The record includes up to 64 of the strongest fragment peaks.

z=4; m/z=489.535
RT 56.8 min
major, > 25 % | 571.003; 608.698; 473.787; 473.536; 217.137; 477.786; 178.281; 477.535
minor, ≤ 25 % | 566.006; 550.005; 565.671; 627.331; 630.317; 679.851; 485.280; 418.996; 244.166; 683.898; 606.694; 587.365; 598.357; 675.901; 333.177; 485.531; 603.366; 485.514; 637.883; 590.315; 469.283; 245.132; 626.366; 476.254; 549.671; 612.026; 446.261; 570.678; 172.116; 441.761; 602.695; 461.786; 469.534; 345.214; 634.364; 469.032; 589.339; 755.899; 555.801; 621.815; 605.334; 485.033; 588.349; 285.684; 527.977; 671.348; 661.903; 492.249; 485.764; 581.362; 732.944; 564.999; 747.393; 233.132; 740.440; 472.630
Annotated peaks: 244.166 -> y2 +PK | 345.214 -> y3 +T | 492.249 -> y4 +M(+15.99) | 605.334 -> y5 +I | 571.003 -> y14+++ | 608.698 -> y15+++ +L | 245.132 -> b2 +ML | 626.366 -> b10++ | 675.901 -> b11++ +V | 217.137 -> a2 | 473.536 -> p-CH4SO++++ | 485.033 -> p-H2O++++ | 485.280 -> p-NH3++++ | 473.787 -> p-CH4SO++++ 13C | 485.531 -> p-NH3++++ 13C
Candidates:
#1 MLLREEIRPLVIM(+15.99)TPK (prob. 50%)
#2 M(+15.99)LLREEIRPLVIMTPK (prob. 40%)
Same sequence; the site is what is uncertain.
From protein: 2-oxoglutarate dehydrogenase E1 component (odhA, P23129)
Protein's organism: Bacillus subtilis

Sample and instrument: Biological source: Bacillus subtilis subsp. subtilis str. 168. The sample: strain: 168; material: cells, soluble proteome; treatment: in-cell crosslinking with DSSO; extract: crosslinked peptides enriched by cation exchange and size exclusion chromatography. Digestion was done with trypsin. Instrument of acquisition: Orbitrap Fusion Lumos.